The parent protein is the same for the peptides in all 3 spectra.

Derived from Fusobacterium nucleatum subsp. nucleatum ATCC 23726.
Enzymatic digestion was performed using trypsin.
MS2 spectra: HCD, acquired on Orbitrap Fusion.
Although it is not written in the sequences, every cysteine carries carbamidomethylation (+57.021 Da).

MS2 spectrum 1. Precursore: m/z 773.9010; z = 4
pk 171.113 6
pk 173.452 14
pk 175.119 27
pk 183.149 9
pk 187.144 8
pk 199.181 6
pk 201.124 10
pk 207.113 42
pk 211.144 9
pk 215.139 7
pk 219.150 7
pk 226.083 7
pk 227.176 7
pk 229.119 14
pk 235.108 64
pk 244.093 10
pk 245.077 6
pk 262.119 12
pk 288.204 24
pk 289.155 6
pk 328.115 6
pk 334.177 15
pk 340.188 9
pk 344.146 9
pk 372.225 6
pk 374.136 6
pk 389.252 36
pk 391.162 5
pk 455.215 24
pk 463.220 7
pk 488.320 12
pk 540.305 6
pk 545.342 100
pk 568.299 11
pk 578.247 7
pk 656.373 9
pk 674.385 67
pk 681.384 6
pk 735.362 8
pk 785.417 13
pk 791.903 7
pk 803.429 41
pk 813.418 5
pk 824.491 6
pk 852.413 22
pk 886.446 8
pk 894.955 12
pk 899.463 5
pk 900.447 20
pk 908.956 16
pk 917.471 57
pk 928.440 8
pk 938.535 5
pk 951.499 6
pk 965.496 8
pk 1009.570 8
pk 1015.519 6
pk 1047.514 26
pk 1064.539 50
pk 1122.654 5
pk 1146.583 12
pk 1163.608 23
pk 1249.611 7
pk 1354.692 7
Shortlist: {"YAVEDTEANKKPLEDIIVFNEEGVTIR": "very high"}
Assigned peaks: y(1) = 175.119 | y(2) = 288.204 | y(3) = 389.252 | y(4) = 488.320 | y(5) = 545.342 | y(6) = 674.385 | y(7) = 803.429 | y(8) = 917.471 | y(9) = 1064.539 | y(10) = 1163.608 | b(2) = 235.108 | b(3) = 334.177 | b(4) = 463.220 | b(5) = 578.247 | b(11) = 1249.611 | b(15)^2 = 852.413 | b(16)^2 = 908.956 | b(17)^2 = 965.496 | y(3)-17 = 372.225 | y(6)-18 = 656.373 | y(7)-18 = 785.417 | y(8)-18 = 899.463 | y(8)-17 = 900.447 | y(9)-17 = 1047.514 | y(10)-17 = 1146.583 | a(2) = 207.113 | AV internal = 171.113 | PL-28 internal = 183.149 | TI-28 internal = 187.144 | II-28 internal = 199.181 | VT internal = 201.124 | PL internal = 211.144 | TI internal = 215.139 | NE-18 internal = 226.083 | II internal = 227.176 | VE internal = 229.119 | NE internal = 244.093 | ED internal = 245.077 | FN internal = 262.119 | PLE internal = 340.188 | VED internal = 344.146 | FNE internal = 391.162 | PLED internal = 455.215 | PLEDI internal = 568.299 | PLEDII internal = 681.384

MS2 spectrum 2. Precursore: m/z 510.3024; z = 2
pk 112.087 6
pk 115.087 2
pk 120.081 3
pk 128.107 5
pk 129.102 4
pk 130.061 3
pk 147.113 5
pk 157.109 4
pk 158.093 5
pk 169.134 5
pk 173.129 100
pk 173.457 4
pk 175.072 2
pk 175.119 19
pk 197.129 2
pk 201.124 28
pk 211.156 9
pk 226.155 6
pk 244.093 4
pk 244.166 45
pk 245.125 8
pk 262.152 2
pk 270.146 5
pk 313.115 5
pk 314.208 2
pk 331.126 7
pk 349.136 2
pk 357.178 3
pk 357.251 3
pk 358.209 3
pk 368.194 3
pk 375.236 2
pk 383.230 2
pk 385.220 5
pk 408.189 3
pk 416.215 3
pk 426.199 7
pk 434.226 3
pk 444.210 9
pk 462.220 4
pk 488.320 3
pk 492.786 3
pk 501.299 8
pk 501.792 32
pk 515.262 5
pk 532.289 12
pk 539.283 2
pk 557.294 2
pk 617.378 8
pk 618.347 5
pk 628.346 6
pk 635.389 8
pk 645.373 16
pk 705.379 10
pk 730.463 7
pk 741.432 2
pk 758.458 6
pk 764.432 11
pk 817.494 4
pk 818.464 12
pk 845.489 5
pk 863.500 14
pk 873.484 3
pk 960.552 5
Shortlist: {"RVEFIISR": "very high"}
Assigned peaks: y(1) = 175.119 | y(2) = 262.152 | y(3) = 375.236 | y(4) = 488.320 | y(5) = 635.389 | y(6) = 764.432 | y(7) = 863.500 | b(3) = 385.220 | b(4) = 532.289 | b(5) = 645.373 | b(6) = 758.458 | b(7) = 845.489 | y(1)-18 = 157.109 | y(1)-17 = 158.093 | y(2)-17 = 245.125 | y(3)-17 = 358.209 | y(5)-18 = 617.378 | b(3)-17 = 368.194 | b(4)-17 = 515.262 | b(5)-17 = 628.346 | b(6)-17 = 741.432 | a(6) = 730.463 | a(7) = 817.494 | precursor-18^2 = 501.299 | precursor-17^2 = 501.792 | immonium R-17 = 112.087 | immonium F = 120.081
Another precursor seems to contribute: SILSSSSIPK, charge 2, m/z 509.79; its peaks: y(1) = 147.113 | b(2) = 201.124 | y(2) = 244.166 | b(3) = 314.208 | y(3) = 357.251 | y(6) = 618.347 | y(7) = 705.379 | y(8) = 818.464

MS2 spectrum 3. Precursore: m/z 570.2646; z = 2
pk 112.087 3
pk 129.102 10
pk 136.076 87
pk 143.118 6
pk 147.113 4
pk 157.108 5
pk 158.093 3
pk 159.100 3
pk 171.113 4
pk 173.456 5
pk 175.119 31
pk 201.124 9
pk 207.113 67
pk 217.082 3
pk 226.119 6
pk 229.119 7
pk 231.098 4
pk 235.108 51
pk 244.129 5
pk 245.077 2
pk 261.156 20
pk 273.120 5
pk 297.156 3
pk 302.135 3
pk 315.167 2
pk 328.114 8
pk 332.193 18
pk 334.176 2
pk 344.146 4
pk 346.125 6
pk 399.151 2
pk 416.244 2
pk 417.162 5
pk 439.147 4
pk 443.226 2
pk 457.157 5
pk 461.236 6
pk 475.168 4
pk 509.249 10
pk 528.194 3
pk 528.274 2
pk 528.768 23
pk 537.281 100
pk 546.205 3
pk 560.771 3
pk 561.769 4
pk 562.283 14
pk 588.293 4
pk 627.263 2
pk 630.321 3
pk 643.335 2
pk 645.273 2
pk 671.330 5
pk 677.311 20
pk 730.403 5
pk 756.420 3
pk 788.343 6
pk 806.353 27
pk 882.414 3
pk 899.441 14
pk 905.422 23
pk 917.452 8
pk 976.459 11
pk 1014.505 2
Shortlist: {"YAVEDTEANK": "very high"}
Assigned peaks: y(1) = 147.113 | y(2) = 261.156 | y(3) = 332.193 | y(4) = 461.236 | y(5) = 562.283 | y(6) = 677.311 | y(7) = 806.353 | y(8) = 905.422 | y(9) = 976.459 | b(2) = 235.108 | b(3) = 334.176 | y(1)-18 = 129.102 | y(2)-17 = 244.129 | y(3)-17 = 315.167 | y(4)-18 = 443.226 | y(7)-18 = 788.343 | a(2) = 207.113 | AV-28 internal = 143.118 | AV internal = 171.113 | VE-28 internal = 201.124 | DT internal = 217.082 | VE internal = 229.119 | TE internal = 231.098 | ED internal = 245.077 | TEA internal = 302.135 | EDT-18 internal = 328.114 | VED internal = 344.146 | EDT internal = 346.125 | DTEA internal = 417.162 | EDTE internal = 475.168 | immonium Y = 136.076

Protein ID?
OmpA family protein (ompF, D5RC11).

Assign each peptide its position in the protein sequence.
YAVEDTEANK (37-46), YAVEDTEANKKPLEDIIVFNEEGVTIR (37-63), RVEFIISR (174-181).

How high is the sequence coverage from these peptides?
That is 35 of 182 residues, so 19%.